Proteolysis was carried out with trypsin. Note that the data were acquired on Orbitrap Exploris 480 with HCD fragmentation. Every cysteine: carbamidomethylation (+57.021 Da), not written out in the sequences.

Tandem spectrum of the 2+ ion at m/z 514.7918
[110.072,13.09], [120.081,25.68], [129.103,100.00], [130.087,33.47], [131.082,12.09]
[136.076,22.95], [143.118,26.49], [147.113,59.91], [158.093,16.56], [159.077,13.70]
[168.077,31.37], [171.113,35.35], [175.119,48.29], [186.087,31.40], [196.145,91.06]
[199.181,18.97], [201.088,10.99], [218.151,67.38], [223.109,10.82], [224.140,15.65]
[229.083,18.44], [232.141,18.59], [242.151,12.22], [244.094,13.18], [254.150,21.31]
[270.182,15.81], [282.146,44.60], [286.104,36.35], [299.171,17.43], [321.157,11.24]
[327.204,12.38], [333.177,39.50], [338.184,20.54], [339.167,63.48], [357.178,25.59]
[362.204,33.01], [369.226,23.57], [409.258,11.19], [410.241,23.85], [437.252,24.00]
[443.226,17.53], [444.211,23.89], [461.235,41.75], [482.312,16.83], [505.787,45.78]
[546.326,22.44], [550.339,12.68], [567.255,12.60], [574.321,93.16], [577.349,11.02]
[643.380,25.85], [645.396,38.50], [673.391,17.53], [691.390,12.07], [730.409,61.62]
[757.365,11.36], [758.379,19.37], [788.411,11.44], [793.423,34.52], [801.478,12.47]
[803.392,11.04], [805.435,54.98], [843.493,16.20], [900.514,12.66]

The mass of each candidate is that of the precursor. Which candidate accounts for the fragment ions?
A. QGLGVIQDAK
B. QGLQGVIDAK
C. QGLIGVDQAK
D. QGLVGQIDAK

A = QGLGVIQDAK. Count the b and y ions that match: 11 for A, 8 for B, 8 for C and 9 for D.

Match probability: 99%
Peak assignments: {"129.103": "y1-18", "574.321": "y5", "218.151": "y2", "339.167": "b4-17", "730.409": "y7", "147.113": "y1", "505.787": "parent-18^2", "282.146": "b3-17", "461.235": "y4", "333.177": "y3", "171.113": "int. GL", "793.423": "b8-18", "130.087": "y1-17", "186.087": "b2", "168.077": "b2-18", "143.118": "int. GL-28", "357.178": "int. IQD", "437.252": "b5-18", "444.211": "y4-17", "338.184": "b4-18", "443.226": "y4-18", "673.391": "y6", "299.171": "b3", "158.093": "a2", "843.493": "y8", "270.182": "int. LGV", "244.094": "int. QD", "550.339": "b6-18", "900.514": "y9", "327.204": "int. GLGV", "242.151": "int. IQ"}